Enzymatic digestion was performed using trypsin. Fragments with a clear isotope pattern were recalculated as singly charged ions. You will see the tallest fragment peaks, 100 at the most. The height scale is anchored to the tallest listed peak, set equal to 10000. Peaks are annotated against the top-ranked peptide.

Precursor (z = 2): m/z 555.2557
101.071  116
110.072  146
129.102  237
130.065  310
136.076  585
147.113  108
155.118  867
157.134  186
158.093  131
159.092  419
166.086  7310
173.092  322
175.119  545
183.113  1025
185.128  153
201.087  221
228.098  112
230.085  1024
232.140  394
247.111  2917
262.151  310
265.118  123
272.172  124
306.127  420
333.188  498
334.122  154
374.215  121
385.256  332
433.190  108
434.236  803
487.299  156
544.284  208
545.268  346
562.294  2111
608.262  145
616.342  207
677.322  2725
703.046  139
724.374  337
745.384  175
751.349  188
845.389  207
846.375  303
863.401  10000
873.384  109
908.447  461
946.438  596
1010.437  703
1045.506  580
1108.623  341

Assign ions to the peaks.
175.119 y1, 232.140 y2, 333.188 y3, 434.236 y4, 562.294 y5, 677.322 y6, 863.401 y7, 1010.437 y8, 247.111 b2, 433.190 b3, 158.093 y1-NH3, 544.284 y5-H2O, 545.268 y5-NH3, 845.389 y7-H2O, 846.375 y7-NH3, 946.438 y8-CH4SO, 183.113 b2-CH4SO, 306.127 M(+15.99)W-CO internal, 334.122 M(+15.99)W internal, 101.071 immonium Q, 159.092 immonium W

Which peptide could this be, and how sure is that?
VM(+15.99)WDQTTGR (99%)